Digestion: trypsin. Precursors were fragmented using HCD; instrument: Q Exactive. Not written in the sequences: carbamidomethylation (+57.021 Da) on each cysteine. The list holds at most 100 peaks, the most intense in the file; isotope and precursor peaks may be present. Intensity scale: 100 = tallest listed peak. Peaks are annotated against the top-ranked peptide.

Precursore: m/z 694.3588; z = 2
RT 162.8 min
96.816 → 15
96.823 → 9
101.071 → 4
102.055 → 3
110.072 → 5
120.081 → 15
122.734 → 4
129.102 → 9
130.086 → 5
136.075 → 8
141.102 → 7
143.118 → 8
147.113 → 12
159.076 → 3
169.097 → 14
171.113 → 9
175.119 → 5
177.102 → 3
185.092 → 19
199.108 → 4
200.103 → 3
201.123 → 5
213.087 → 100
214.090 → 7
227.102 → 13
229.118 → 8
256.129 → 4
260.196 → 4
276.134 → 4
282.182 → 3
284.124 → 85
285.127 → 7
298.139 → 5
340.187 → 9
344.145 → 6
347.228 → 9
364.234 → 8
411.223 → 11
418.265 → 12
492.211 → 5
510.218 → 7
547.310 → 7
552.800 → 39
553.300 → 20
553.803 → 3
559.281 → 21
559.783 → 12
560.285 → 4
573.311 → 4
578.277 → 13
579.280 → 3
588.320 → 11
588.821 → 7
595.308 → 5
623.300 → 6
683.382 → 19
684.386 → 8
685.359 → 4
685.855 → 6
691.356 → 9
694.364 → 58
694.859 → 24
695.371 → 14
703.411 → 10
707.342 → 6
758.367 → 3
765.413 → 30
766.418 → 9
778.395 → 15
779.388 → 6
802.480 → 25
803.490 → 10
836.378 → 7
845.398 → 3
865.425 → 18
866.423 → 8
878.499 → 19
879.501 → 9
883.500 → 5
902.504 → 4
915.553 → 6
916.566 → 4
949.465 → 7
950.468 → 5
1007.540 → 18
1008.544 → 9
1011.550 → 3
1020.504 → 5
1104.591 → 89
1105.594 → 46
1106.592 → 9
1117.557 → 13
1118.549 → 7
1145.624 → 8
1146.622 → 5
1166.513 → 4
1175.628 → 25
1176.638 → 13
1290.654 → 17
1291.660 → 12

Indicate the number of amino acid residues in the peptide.
Residue count: 13.

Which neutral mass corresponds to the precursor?
1386.703 Da, where the mass equals 2 times (m/z − 1.00728).

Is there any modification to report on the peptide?
None.

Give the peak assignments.
147.113 is y1 +K; 260.196 is y2 +L; 347.228 is y3 +S; 418.265 is y4 +A; 547.310 is y5 +E; 765.413 is y7 +AF; 878.499 is y8 +L; 1007.540 is y9 +E; 1104.591 is y10 +P; 552.800 is y10++; 1175.628 is y11 +A; 588.320 is y11++; 1290.654 is y12 +D; 213.087 is b2 +PD; 284.124 is b3 +A; 510.218 is b5 +PE; 623.300 is b6 +L; 129.102 is y1-H2O; 130.086 is y1-NH3; 492.211 is b5-H2O; 185.092 is a2; 256.129 is a3; 595.308 is a6; 685.359 is prec-H2O++; 141.102 is int. AP-CO; 159.076 is int. AS; 169.097 is int. AP; 199.108 is int. PE-CO; 201.123 is int. SL; 227.102 is int. PE; 298.139 is int. APE; 340.187 is int. PEL; 411.223 is int. APEL; 102.055 is E immonium; 120.081 is F immonium; 214.090 is b2 isotope; 285.127 is b3 isotope; 553.300 is y10++ isotope; 553.803 is y10++ 2nd isotope; 588.821 is y11++ isotope; 685.855 is prec-H2O++ isotope; 766.418 is y7 isotope; 879.501 is y8 isotope; 1008.544 is y9 isotope; 1105.594 is y10 isotope; 1106.592 is y10 2nd isotope; 1176.638 is y11 isotope; 1291.660 is y12 isotope

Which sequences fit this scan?
PDAPELAFEASLK
Match confidence: almost certain